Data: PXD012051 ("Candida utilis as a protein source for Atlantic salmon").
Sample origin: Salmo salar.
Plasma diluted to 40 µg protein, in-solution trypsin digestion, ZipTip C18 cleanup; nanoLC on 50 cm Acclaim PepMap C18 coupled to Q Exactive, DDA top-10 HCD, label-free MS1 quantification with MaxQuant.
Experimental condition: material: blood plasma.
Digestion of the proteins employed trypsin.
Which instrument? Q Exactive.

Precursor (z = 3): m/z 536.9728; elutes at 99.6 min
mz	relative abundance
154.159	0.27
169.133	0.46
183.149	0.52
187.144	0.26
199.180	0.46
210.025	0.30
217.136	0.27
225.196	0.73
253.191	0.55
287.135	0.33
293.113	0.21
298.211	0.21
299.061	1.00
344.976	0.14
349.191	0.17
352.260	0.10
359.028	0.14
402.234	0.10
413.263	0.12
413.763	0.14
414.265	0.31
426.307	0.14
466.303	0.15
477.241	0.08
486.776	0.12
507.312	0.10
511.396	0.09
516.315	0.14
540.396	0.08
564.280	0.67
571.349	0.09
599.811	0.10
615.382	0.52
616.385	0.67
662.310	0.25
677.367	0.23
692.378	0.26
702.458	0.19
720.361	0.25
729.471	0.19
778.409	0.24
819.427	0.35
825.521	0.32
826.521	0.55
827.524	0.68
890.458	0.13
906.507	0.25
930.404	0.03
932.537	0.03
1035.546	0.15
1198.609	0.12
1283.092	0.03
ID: KLLALYETISQAMK
Match confidence: 0.99
Precursor mass error: +0.6 ppm | Intensity explained: 16% | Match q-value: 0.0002 | Observed mass: 1607.897 Da | Specificity: one end was not made by the enzyme
Peaks accounted for:
y3+ 349.191
y4+ 477.241
y5+ 564.280
y6+ 677.367
y7+ 778.409
b4+ 426.307
b6+ 702.458
b8+ 932.537
b3-H2O++ 169.133